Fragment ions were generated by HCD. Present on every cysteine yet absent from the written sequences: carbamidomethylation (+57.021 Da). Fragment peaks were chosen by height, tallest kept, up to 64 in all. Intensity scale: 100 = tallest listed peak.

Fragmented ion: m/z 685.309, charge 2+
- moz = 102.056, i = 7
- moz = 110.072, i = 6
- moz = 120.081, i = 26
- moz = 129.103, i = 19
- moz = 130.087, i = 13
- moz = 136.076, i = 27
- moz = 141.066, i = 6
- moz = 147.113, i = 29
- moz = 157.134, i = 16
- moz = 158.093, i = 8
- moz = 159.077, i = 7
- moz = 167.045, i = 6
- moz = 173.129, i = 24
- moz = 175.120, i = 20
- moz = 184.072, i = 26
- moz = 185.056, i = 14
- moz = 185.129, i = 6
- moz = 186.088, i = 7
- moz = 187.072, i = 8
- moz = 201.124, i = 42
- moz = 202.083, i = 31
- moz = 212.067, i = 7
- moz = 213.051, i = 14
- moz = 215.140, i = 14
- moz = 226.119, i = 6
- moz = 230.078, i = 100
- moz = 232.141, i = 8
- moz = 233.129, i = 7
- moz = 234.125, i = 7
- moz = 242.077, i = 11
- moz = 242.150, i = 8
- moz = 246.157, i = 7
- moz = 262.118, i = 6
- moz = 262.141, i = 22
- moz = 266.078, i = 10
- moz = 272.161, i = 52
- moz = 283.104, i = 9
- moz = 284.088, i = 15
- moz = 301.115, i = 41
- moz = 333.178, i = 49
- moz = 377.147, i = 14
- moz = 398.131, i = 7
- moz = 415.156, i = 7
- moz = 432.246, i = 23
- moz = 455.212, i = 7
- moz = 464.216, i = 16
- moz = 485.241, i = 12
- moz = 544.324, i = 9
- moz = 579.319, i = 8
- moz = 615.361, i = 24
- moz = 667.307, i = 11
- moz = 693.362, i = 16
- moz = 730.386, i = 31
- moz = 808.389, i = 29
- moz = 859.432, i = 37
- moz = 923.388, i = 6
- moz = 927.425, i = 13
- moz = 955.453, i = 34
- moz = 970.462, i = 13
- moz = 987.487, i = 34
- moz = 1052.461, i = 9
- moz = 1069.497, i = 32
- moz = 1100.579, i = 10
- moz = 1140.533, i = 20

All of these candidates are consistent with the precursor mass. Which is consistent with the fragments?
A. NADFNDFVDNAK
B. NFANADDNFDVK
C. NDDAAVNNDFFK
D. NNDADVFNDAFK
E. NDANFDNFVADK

E, peptide NDANFDNFVADK. b and y ion matches: 7 for A, 2 for B, 3 for C, 3 for D and 13 for E.

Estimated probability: 0.99
Ions assigned: 230.078 [b(2)], 333.178 [y(3)], 301.115 [b(3)], 955.453 [y(8)], 1069.497 [y(9)], 202.083 [a(2)], 147.113 [y(1)], 808.389 [y(7)], 120.081 [Imm-F], 432.246 [y(4)], 262.141 [y(2)], 1140.533 [y(10)], 129.103 [y(1)-18], 693.362 [y(6)], 284.088 [b(3)-17], 377.147 [int(NFD)], 213.051 [b(2)-17], 130.087 [y(1)-17], 283.104 [b(3)-18], 187.072 [int(DA)], 158.093 [int(AN-28)], 579.319 [y(5)], 159.077 [int(DA-28)], 398.131 [b(4)-17], 415.156 [b(4)], 212.067 [b(2)-18], 186.088 [int(AN)], 234.125 [int(NF-28)], 262.118 [int(NF)]